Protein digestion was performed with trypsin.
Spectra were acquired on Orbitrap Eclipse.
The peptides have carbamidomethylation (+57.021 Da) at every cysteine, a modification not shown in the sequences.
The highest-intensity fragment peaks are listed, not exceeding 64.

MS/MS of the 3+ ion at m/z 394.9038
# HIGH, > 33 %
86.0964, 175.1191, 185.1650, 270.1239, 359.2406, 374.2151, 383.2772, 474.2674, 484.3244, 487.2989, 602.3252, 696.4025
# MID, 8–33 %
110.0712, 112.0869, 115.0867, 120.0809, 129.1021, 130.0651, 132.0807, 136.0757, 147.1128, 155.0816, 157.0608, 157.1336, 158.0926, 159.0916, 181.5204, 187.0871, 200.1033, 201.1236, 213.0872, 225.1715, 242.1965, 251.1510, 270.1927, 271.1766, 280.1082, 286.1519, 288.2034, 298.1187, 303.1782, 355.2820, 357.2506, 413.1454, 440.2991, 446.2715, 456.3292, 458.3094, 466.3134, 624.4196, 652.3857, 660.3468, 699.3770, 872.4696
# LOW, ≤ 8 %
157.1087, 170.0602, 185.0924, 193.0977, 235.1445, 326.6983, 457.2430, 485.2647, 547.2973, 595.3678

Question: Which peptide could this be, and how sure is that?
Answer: RLLTPDLAQR (prob. 99%)

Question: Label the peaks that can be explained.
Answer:
L/I immonium 86.0964
R-NH3 immonium 112.0869
y1-H2O 157.1087
y1-NH3 158.0926
y1 175.1191
int(PD-CO) 185.0924
int(AQ) 200.1033
int(PD) 213.0872
a2 242.1965
b2 270.1927
y2-NH3 286.1519
y2 303.1782
a3 355.2820
y3 374.2151
b3 383.2772
a4 456.3292
b4-H2O 466.3134
b4 484.3244
y4 487.2989
y5 602.3252
b6 696.4025
y6 699.3770

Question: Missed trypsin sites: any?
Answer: 1, on the C-terminal side of R1.

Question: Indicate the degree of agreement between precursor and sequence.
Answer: From the calculated m/z, 394.9033, an error of +1.3 ppm follows.

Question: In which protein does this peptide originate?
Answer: AGC kinase (TGME49_226030, A0A125YVN4), residues 264 to 273.

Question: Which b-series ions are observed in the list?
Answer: b2, b3, b4 and b6.